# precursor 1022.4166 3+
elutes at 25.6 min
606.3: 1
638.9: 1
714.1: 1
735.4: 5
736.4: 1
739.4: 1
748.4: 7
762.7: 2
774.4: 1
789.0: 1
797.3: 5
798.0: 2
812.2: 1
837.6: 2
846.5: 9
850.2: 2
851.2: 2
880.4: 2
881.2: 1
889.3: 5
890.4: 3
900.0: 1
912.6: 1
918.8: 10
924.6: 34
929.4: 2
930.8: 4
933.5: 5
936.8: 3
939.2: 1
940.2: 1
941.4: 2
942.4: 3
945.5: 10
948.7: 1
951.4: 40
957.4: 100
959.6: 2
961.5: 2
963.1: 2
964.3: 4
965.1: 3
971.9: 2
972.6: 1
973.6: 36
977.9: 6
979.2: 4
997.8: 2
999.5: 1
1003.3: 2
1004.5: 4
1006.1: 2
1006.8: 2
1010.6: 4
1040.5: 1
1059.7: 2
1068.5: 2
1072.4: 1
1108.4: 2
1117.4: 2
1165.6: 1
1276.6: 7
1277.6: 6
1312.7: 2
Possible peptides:
1. (+229.16)-NSSQQDNS(+79.97)S(+79.97)RES(+79.97)PSLEDEETK(+229.16)	75%
2. something else	25%
Precursor neutral mass: 3064.228 Da
Peak annotations: 846.5 -> b12-H3PO4²⁺ or y19-H3PO4³⁺ | 1276.6 -> y9 | 1277.6 -> y9 M+1 | 889.3 -> b6 | 735.4 -> y4 | 890.4 -> b6 M+1 | 1059.7 -> b16-H3PO4²⁺ | 1108.4 -> b16²⁺ | 961.5 -> y6-H2O | 736.4 -> y4 M+1

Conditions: Sample source (organism): Homo sapiens. Conditions of this sample: strain: HEK293T; material: cells; extract: phosphopeptide enrichment (Fe-NTA); fraction: 2. Cleaved with trypsin. How were the spectra acquired? On Orbitrap Fusion Lumos, using CID. Fragments were measured at unit resolution, so match them within 0.5 m/z.